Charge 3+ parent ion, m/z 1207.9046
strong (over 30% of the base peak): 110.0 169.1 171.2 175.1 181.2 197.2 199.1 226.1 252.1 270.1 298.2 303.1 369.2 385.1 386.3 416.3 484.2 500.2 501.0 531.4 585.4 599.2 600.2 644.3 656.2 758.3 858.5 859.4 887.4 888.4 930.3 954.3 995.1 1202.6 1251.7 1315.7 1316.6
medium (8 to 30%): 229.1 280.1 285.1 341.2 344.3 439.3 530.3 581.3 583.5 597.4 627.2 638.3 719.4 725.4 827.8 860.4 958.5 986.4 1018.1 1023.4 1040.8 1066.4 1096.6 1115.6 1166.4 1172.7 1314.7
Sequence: VPTADDGSYC[Carbamidomethyl]VLNWGNHFWSPIM[Oxidation]VTNIN[Deamidated]IQR
Confidence in the match: very likely
Close rivals: VPTADDGSYC[Carbamidomethyl]VLNWGNHFWSPIM[Oxidation]VTN[Deamidated]INIQR [long shot]
Modifications: carbamidomethylation on C10, oxidation on M23 and deamidation on N28
Chemical formula: C161H237N43O49S2
Monoisotopic mass: 3620.6817 Da
Precursor mass error: +2.8 ppm
Explained intensity: 54%
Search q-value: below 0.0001
Species: Salmonella phage
Precursor neutral mass: 3620.692 Da
Peak assignments, assuming the first:
a(2): 169.1
b(2): 197.2
b(6): 599.2
b(3): 298.2
y(1): 175.1
b(5): 484.2
immonium H: 110.0
a(3): 270.1
y(7): 859.4
b(7): 656.2
y(6): 758.3
y(11): 1315.7
y(3): 416.3
b(9)-H2O: 888.4
y(4): 531.4
y(5): 644.3
y(2): 303.1
y(11) isotope: 1316.6
b(4): 369.2
b(6) isotope: 600.2
y(18)++: 1115.6
y(19)++: 1172.7
b(3)-H2O: 280.1
a(4): 341.2
b(6)-H2O: 581.3
b(8)-H2O: 725.4
b(7)-H2O: 638.3
b(10): 1066.4
y(8): 958.5
y(2)-H2O: 285.1
y(5)-NH3: 627.2
y(7) isotope: 860.4

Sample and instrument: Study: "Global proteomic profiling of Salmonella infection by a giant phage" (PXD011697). The analysed material came from Salmonella phage SPN3US. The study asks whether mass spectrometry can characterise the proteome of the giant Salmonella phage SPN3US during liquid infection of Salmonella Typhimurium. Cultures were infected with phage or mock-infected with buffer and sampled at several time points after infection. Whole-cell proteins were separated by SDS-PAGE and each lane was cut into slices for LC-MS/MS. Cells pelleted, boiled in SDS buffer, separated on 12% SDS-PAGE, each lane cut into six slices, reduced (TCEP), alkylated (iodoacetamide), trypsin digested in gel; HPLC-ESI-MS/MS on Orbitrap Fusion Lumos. The proteins were cleaved with trypsin. Measurements were performed with Orbitrap Fusion Lumos as the instrument. Fragment tolerance: 0.5 m/z.